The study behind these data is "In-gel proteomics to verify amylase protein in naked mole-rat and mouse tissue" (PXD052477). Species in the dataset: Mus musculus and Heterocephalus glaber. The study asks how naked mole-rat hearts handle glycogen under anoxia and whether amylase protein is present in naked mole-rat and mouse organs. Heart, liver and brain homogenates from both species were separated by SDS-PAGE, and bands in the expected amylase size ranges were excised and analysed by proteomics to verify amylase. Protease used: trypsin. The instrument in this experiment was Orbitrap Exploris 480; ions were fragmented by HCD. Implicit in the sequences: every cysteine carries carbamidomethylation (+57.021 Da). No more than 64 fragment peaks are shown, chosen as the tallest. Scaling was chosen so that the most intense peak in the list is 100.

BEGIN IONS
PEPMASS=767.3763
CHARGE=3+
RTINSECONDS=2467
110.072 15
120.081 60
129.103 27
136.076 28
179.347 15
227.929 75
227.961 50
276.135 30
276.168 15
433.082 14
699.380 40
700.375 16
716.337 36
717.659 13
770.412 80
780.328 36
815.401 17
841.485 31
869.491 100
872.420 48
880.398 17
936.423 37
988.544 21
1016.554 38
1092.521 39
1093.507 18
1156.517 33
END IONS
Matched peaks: F immonium 120.081 | Y immonium 136.076 | internal FQ 276.135 | b7+ 699.380 | y7-CH4SO+ 716.337 | b8+ 770.412 | y7+ 780.328 | y8-CH4SO+ 815.401 | b9+ 869.491 | y9-CH4SO+ 872.420 | y9+ 936.423 | b10+ 1016.554 | y11+ 1156.517
Possible peptides:
- GRIASVDAVFQGYGVSM[+15.9949]ANGER - 90%
Modifications: oxidation on M17; Chemical formula: C97H154N30O33S; Explained intensity: 62%; Cleavages seen: 7 of 21; Protein: Cytochrome P450 (LOC101716410, A0AAX6QIG1); Organism: Heterocephalus glaber; Measured neutral mass: 2299.107 Da; Residues the ladder does not order: G1-D7, G12-Y13, G14-V15, S16-R22